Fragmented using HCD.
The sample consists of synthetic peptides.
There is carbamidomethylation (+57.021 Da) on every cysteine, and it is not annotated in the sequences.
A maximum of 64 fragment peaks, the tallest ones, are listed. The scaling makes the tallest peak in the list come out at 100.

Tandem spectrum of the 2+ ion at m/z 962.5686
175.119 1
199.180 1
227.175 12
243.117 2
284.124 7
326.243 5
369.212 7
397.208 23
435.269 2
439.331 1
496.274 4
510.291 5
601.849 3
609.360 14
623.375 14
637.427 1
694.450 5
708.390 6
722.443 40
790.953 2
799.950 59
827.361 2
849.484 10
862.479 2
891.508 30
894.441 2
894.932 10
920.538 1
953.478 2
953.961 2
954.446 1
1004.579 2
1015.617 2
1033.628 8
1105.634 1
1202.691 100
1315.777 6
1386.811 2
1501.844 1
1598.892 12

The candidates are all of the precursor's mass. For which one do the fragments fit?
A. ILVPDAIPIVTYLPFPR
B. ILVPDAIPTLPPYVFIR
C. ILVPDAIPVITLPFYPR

B

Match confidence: 0.99
Peaks accounted for: 175.12 -> y1 | 199.18 -> a2 | 227.18 -> b2 | 284.12 -> internal PDA | 326.24 -> b3 | 397.21 -> internal PDAI | 435.27 -> y3 | 601.85 -> y10 2+ | 609.36 -> b6 | 694.45 -> a7 | 722.44 -> b7 | 799.95 -> y14 2+ | 849.48 -> y15 2+ | 891.51 -> y7 | 920.54 -> b9 | 1015.62 -> b10-H2O | 1033.63 -> b10 | 1105.63 -> y9 | 1202.69 -> y10 | 1315.78 -> y11 | 1386.81 -> y12 | 1501.84 -> y13 | 1598.89 -> y14